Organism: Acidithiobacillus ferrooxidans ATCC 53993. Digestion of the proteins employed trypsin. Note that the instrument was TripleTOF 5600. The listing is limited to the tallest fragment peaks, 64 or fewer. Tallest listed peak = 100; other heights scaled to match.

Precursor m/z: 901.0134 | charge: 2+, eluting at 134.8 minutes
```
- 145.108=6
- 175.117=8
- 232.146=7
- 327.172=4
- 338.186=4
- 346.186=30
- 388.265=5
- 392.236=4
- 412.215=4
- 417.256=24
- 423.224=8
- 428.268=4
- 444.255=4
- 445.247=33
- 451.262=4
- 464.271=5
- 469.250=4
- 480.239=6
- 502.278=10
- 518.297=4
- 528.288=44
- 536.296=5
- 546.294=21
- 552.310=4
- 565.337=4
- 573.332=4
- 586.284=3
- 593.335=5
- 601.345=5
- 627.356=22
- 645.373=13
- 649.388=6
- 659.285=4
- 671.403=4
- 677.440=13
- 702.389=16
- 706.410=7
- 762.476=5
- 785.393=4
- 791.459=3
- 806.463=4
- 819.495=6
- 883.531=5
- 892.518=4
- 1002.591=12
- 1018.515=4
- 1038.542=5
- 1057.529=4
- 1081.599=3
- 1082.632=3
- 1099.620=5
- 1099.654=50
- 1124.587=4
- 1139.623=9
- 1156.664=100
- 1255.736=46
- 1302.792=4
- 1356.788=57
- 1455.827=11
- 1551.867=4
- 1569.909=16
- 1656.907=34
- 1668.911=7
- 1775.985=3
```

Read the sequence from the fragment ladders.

Precursor m/z = 901.0134, charge = 2+, neutral mass = 1800.012 Da.

y ladder (C-terminus first), start = water + proton (19.018):
y1 175.117: +156.099 = R
y2 338.186: +163.069 = Y
y3 451.262: +113.076 = L/I
y5 677.440: +226.178 = a mass that would fit L/I + L/I
y6 806.463: +129.023 = E
y8 1002.591: +196.128 = possibly P + V (order not shown)
y9 1099.654: +97.063 = P
y10 1156.664: +57.010 = G
y11 1255.736: +99.072 = V
y12 1356.788: +101.052 = T
y14 1569.909: +213.121 = possibly G + R, or N + V (order not shown)
Beyond the last y ion, up to the whole peptide (MH+): 231.11 = S with the terminal +144.10

b ions in order from the N-terminus, measured from a proton (1.007):
b1 232.146: +231.139 = S with the terminal +144.10
b2 346.186: +114.040 = N
b3 445.247: +99.061 = V
b4 546.294: +101.047 = T
b5 645.373: +99.079 = V
b6 702.389: +57.016 = G
b? 1124.587: +422.198 = a gap, left open

Partial sequence: [+144.1021]-SNVTVGP{196.128}E{226.178}LYR. Each L may be isoleucine.

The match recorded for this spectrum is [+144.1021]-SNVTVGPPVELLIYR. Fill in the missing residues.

196.128 Da is PV, whose residues add up to 196.121.
226.178 Da is LL, whose residues add up to 226.168.
The peptide's calculated mass is 1800.027 Da.

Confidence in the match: firm, 99%
Interpreted peaks:
175.117,y1
338.186,y2
451.262,y3
677.440,y5
806.463,y6
1002.591,y8
1099.654,y9
1156.664,y10
1255.736,y11
1356.788,y12
1569.909,y14
232.146,b1
346.186,b2
445.247,b3
546.294,b4
645.373,b5
702.389,b6
1124.587,b10
1082.632,y9-NH3
1551.867,y14-H2O
528.288,b4-H2O
627.356,b5-H2O
417.256,a3
892.518,parent-NH3++
423.224,int(PPVE)
649.388,int(PPVELL)
145.108,whole tag